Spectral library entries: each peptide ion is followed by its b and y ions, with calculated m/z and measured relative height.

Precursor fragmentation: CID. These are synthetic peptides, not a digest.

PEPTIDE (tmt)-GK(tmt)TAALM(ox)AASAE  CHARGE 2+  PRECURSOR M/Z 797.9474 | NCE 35
377.1667 10 y4+
448.2038 20 y5+
500.8314 200 b6++
574.3491 360 b7++
595.2392 20 y6+
609.8677 549 b8++
644.4496 70 b2+
645.3862 999 b9++
688.9022 919 b10++
708.3232 30 y7+
724.4208 400 b11++
745.4973 40 b3+
779.3604 90 y8+
816.5344 40 b4+
887.5715 100 b5+
1000.6555 140 b6+
1147.6909 60 b7+
1218.7280 30 b8+
1289.7651 30 b9+
1376.7972 10 b10+

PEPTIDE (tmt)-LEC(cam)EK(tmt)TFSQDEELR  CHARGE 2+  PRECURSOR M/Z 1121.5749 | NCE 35
343.2543 20 b1+
417.2456 60 y3+
472.2969 150 b2+
546.2882 659 y4+
562.7646 10 y9++
632.3275 60 b3+
661.3151 70 y5+
741.3935 40 y10++
761.3701 160 b4+
789.3737 90 y6+
791.4210 30 b9++
805.9148 30 y11++
848.9344 80 b10++
876.4058 150 y7+
885.9301 410 y12++
913.4557 200 b11++
950.4514 80 y13++
977.9771 180 b12++
1023.4742 170 y8+
1034.5190 180 b13++
1219.6757 150 b6+
1366.7441 110 b7+
1453.7761 40 b8+
1481.7798 340 y10+
1581.8347 120 b9+
1610.8224 60 y11+
1696.8617 999 b10+
1770.8530 100 y12+
1825.9043 60 b11+
1899.8956 60 y13+
1954.9468 290 b12+

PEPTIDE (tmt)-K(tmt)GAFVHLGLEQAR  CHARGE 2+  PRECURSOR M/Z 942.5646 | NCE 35
374.2146 180 y3+
503.2572 70 y4+
549.8448 350 b6++
587.4281 490 b1+
606.3869 260 b7++
616.3413 80 y5+
620.8435 20 y11++
634.8976 340 b8++
644.4496 160 b2+
673.3628 400 y6+
691.4396 260 b9++
715.4867 270 b3+
755.9609 509 b10++
786.4468 350 y7+
819.9902 639 b11++
855.5088 400 b12++
862.5551 509 b4+
923.5057 579 y8+
961.6235 539 b5+
1022.5742 250 y9+
1098.6824 529 b6+
1169.6426 290 y10+
1211.7665 260 b7+
1240.6797 140 y11+
1268.7880 70 b8+
1297.7012 999 y12+
1381.8721 80 b9+
1510.9146 270 b10+
1638.9731 80 b11+
1710.0103 210 b12+

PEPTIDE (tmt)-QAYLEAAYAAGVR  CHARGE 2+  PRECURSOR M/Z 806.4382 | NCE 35
331.2088 80 y3+
354.1954 10 y7++
358.2288 589 b1+
389.7140 40 y8++
402.2459 20 y4+
429.2659 480 b2+
454.2352 40 y9++
473.2831 130 y5+
592.3292 759 b3+
627.8275 20 y12++
636.3464 380 y6+
705.4133 509 b4+
707.3835 290 y7+
778.4206 999 y8+
834.4559 739 b5+
905.4930 370 b6+
907.4632 539 y9+
976.5301 539 b7+
1020.5472 739 y10+
1139.5934 300 b8+
1183.6106 799 y11+
1210.6306 180 b9+
1254.6477 959 y12+
1281.6677 200 b10+
1338.6891 100 b11+
1437.7576 130 b12+

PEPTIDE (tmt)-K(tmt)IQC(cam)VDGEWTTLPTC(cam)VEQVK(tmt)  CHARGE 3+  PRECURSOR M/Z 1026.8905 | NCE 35
376.2757 110 y1+
414.7890 10 b3++
475.3441 60 y2+
494.8043 20 b4++
544.3386 20 b5++
587.4281 30 b1+
595.3260 130 y8++
601.8520 250 b6++
603.4027 50 y3+
630.3627 20 b7++
651.8681 60 y9++
694.8840 140 b8++
700.5121 20 b2+
702.3919 10 y10++
732.4453 90 y4+
787.9237 80 b9++
828.5707 20 b3+
831.5137 60 y5+
838.4475 240 b10++
845.9554 40 y12++
888.9714 190 b11++
938.9874 20 y14++
945.5134 769 b12++
991.5444 120 y6+
996.5009 70 y15++
1087.6698 20 b5+
1092.5920 50 y7+
1124.5790 30 b15++
1126.0504 20 y17++
1174.1132 30 b16++
1189.6448 999 y8+
1190.0797 450 y18++
1202.6968 30 b6+
1238.6344 40 b17++
1302.7289 130 y9+
1352.1980 100 b19++
1388.7609 60 b8+
1403.7766 90 y10+
1504.8242 50 y11+
1574.8401 30 b9+
1675.8878 10 b10+
1776.9354 10 b11+
1876.9677 20 y14+
1890.0195 70 b12+

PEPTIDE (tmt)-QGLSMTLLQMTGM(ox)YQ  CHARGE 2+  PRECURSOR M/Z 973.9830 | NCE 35
310.1397 80 y2+
358.2288 20 b1+
415.2502 40 b2+
457.1751 30 y3+
514.1966 110 y4+
528.3343 120 b3+
615.2443 340 y5+
746.2848 739 y6+
847.4545 160 b6+
874.3433 649 y7+
960.5386 330 b7+
987.4274 170 y8+
1073.6227 949 b8+
1100.5115 110 y9+
1201.5592 999 y10+
1332.7217 420 b10+
1419.6317 70 y12+
1433.7694 300 b11+
1490.7909 50 b12+
1532.7157 10 y13+
1589.7372 40 y14+
1637.8263 160 b13+
1800.8895 20 b14+

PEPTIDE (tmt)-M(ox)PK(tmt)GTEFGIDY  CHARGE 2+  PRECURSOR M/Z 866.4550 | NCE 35
377.2056 70 b1+
559.8176 100 b6++
614.2820 20 y5+
629.8295 250 y9++
633.3519 90 b7++
661.8625 180 b8++
678.3558 20 y10++
718.4046 230 b9++
775.9181 999 b10++
831.5163 20 b3+
844.3723 30 y7+
989.5854 10 b5+
1118.6281 40 b6+
1258.6517 10 y9+
1355.7045 200 y10+

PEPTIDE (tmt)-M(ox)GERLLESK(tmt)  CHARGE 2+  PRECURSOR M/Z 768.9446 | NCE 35
376.2757 140 y1+
377.2056 30 b1+
463.3078 999 y2+
487.8134 290 y6++
537.7944 40 b7++
552.3347 30 y7++
563.2697 150 b3+
580.8455 120 y8++
592.3503 90 y3+
705.4344 100 y4+
719.3708 150 b4+
818.5185 150 y5+
832.4548 20 b5+
945.5389 80 b6+
974.6196 260 y6+
1074.5815 569 b7+
1103.6622 10 y7+
1160.6836 70 y8+
1161.6135 90 b8+

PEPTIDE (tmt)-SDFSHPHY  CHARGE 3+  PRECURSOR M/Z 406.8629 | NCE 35
182.0812 300 y1+
277.1295 170 y4++
317.2022 20 b1+
319.1401 130 y2+
320.6455 90 y5++
394.1797 729 y6++
402.1979 30 b5++
416.1928 320 y3+
432.2292 669 b2+
450.7243 110 b6++
451.6932 10 y7++
519.2537 999 b7++
553.2518 40 y4+
579.2976 180 b3+
640.2838 50 y5+
666.3297 240 b4+
803.3885 100 b5+

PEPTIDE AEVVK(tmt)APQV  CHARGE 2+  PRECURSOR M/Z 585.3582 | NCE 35
201.0870 40 b2+
246.1448 20 y2+
300.1554 100 b3+
343.1976 729 y3+
378.7445 10 b5++
386.2499 50 y5++
399.2238 90 b4+
414.2347 310 y4+
435.7841 180 y6++
462.7894 150 b7++
485.3184 270 y7++
526.8187 769 b8++
549.8397 80 y8++
756.4817 340 b5+
771.4926 280 y5+
827.5188 999 b6+
870.5610 70 y6+
924.5716 30 b7+
969.6295 20 y7+

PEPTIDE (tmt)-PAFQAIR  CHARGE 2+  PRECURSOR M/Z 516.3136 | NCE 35
175.1190 370 y1+
288.2030 40 y2+
359.2401 50 y3+
398.2601 220 b2+
487.2987 220 y4+
545.3285 230 b3+
634.3671 180 y5+
673.3871 430 b4+
705.4042 120 y6+
744.4242 999 b5+
857.5082 669 b6+